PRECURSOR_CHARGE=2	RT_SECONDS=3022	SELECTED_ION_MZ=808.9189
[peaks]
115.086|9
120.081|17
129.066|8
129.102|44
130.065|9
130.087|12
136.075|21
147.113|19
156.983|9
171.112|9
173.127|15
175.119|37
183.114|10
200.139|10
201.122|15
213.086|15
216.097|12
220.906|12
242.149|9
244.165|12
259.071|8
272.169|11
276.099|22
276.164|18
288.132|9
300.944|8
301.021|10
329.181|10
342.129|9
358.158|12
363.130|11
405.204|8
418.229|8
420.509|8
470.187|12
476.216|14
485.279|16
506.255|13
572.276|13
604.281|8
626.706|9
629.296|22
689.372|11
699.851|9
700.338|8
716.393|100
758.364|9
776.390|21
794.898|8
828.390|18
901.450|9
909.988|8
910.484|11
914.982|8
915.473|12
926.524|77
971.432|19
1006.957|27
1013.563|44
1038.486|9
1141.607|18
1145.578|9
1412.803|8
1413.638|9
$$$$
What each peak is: 173.127 a2 | 175.119 y1 | 183.114 b2-H2O | 201.122 b2 | 216.097 internal-SQ | 276.099 internal-QM[Oxidation] | 276.164 y2 | 329.181 b3 | 363.130 internal-SQM[Oxidation] | 405.204 y3 | 476.216 b4 | 506.255 y4 | 604.281 b5 | 699.851 y12-H2O^2+ | 700.338 y12-NH3^2+ | 716.393 y6 | 901.450 b8 | 926.524 y8 | 1013.563 y9 | 1141.607 y10
Proposed peptide: LSQM[Oxidation]QSPIPLTETR - 0.99
Molecular formula: C68H117N19O24S; Calculated monoisotopic mass: 1615.8240 Da; Mass error: -0.4 ppm; Bonds covered: 10 of 13

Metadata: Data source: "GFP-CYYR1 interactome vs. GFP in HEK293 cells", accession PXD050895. Derived from Homo sapiens. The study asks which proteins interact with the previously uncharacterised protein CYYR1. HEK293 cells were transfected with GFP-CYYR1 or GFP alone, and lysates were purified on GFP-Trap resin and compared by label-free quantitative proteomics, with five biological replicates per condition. Sample conditions: strain: HEK293; material: cell lysate; extract: GFP-Trap affinity pull-down. The proteins underwent trypsin digestion. Which instrument and fragmentation? Q Exactive HF-X and HCD.